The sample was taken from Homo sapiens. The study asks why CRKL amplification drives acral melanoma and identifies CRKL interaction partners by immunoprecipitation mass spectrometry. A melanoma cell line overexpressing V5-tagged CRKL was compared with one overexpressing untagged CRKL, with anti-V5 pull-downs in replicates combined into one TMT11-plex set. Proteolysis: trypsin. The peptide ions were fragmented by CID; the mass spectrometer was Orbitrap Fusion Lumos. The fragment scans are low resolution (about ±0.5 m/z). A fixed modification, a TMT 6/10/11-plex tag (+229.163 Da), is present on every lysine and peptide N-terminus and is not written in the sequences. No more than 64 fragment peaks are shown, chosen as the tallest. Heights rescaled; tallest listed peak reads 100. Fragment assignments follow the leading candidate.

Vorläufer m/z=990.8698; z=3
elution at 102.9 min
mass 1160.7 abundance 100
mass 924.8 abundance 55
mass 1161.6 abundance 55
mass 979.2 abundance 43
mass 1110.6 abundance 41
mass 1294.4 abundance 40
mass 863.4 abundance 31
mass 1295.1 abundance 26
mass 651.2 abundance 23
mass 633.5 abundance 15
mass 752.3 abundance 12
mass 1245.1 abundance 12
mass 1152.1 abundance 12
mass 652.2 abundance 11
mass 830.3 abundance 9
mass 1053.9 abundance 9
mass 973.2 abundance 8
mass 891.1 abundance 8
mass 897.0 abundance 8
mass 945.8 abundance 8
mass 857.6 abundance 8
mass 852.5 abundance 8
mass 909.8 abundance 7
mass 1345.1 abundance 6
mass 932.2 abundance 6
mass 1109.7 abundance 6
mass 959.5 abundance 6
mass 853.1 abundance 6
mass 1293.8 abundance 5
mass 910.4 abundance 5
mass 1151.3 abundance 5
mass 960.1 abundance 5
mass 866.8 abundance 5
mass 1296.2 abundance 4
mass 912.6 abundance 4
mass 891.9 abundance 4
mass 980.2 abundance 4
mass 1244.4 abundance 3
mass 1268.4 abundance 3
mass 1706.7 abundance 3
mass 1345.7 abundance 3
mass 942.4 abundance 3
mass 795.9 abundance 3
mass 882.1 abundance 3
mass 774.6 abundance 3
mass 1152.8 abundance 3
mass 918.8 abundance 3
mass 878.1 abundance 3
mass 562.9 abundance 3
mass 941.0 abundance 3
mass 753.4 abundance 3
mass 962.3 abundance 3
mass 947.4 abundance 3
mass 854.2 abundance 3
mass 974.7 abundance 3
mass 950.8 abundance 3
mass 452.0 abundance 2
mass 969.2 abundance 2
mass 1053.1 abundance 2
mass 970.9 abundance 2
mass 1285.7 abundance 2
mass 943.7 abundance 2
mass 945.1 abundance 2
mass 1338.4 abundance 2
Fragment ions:
y6	651.2
y7	752.3
b7 2+	633.5
b11 2+	852.5
b15 2+	1053.9
b17 2+	1160.7
b19 2+	1245.1
b20 2+	1294.4
b8-NH3	1345.7
b17-NH3 2+ or b17-H2O 2+	1152.1
y6 13C	652.2
y7 13C	753.4
Sequences that fit:
- TFTVTEKPEVIDASELTPAVTTY (99%)
Elemental formula: C129[13C]8H218N26[15N]2O44; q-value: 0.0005; Precursor neutral mass: 2969.588 Da; Order taken from the database: T1-K7, P8-I11, D12-E15, P18-A19, T21-Y23